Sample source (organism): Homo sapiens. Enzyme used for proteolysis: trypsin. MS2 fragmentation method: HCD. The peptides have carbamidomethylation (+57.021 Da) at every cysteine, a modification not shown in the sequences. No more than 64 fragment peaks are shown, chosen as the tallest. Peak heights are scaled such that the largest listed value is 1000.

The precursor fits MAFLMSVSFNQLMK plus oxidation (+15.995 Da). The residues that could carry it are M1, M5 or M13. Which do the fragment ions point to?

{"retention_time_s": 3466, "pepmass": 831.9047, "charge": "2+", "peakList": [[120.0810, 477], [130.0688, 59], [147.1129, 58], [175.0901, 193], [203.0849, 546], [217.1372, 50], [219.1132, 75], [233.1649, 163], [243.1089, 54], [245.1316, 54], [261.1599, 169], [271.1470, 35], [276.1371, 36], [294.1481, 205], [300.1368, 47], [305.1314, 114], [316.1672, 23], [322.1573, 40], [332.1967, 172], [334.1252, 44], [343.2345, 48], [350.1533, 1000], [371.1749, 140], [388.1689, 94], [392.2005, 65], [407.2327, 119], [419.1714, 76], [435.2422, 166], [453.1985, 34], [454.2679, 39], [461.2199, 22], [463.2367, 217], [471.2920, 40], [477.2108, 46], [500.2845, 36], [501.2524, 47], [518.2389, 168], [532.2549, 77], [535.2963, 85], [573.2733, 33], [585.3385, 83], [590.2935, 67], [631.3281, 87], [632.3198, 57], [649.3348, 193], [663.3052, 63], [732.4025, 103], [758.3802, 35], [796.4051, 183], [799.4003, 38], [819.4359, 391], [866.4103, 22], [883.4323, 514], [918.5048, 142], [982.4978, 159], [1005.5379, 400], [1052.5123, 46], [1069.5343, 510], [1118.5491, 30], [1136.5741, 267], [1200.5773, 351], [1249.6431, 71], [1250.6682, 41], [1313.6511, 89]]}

The evidence from y2 at 294.1481, y7 at 883.4323 and y9 at 1069.5343 fits M13 and not M5. There is a fit between b2 at 203.0849, b3 at 350.1533 and y7 at 883.4323 and M13, and none between b2 at 203.0849, b3 at 350.1533 and y7 at 883.4323 and M1. The site is M13, and the peptide is written MAFLMSVSFNQLM[Oxidation]K.

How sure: very strong
What each peak is: 120.0810 imm. F | 147.1129 y1 | 175.0901 a2 | 203.0849 b2 | 217.1372 internal LM-CO | 219.1132 internal AF | 233.1649 internal FL-CO | 243.1089 internal NQ | 245.1316 internal LM | 261.1599 internal FL | 276.1371 y2-H2O | 294.1481 y2 | 322.1573 a3 | 332.1967 internal AFL | 343.2345 y3-CH4SO | 350.1533 b3 | 392.2005 internal FLM | 407.2327 y3 | 435.2422 a4 | 463.2367 b4 | 471.2920 y4-CH4SO | 477.2108 internal SFNQ | 535.2963 y4 | 585.3385 y5-CH4SO | 649.3348 y5 | 663.3052 b6-H2O | 732.4025 y6-CH4SO | 796.4051 y6 | 819.4359 y7-CH4SO | 866.4103 y7-NH3 | 883.4323 y7 | 918.5048 y8-CH4SO | 982.4978 y8 | 1005.5379 y9-CH4SO | 1052.5123 y9-NH3 | 1069.5343 y9 | 1136.5741 y10-CH4SO | 1200.5773 y10 | 1313.6511 y11